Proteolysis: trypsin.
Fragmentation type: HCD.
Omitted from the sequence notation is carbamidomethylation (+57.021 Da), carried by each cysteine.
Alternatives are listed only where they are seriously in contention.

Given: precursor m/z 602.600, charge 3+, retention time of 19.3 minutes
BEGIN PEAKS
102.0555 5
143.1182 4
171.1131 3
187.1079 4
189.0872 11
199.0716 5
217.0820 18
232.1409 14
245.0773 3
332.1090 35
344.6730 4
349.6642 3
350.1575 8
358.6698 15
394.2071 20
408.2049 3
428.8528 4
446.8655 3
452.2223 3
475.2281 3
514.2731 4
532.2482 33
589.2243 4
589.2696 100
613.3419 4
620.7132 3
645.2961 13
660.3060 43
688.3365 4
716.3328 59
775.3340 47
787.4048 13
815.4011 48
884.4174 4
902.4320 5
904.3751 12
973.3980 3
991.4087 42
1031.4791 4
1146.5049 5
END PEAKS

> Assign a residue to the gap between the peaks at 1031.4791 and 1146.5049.
The match is aspartate (D): gap 115.0258, residue mass 115.0269.

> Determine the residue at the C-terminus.
Arginine, written R.

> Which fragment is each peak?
{"232.14": "y2", "475.23": "y4", "532.25": "y5", "589.27": "y6", "660.31": "y7", "775.33": "y8", "904.38": "y9", "991.41": "y10", "645.30": "b6", "716.33": "b7", "358.67": "b7^2", "815.40": "b8", "408.20": "b8^2", "902.43": "b9", "1031.48": "b10", "1146.50": "b11", "973.40": "y10-H2O", "349.66": "b7-H2O^2", "350.16": "b7-NH3^2", "884.42": "b9-H2O", "688.34": "a7", "787.40": "a8", "143.12": "int AV-CO", "171.11": "int AV", "187.11": "int VS", "189.09": "int SE-CO", "199.07": "int SE-H2O", "217.08": "int SE", "245.08": "int ED", "332.11": "int SED", "102.06": "imm. E"}

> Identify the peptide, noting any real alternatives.
SDSRAQAVSEDAGGNEGR
Conf.: 90%
Also possible: none found

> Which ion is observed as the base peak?
The ion y6 gives the peak at m/z 589.2696; it corresponds to the last 6 residues (GGNEGR), charge 1+.

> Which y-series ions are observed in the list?
y2, y4, y5, y6, y7, y8, y9 and y10.

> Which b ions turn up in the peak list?
b6, b7, b8, b9, b10 and b11.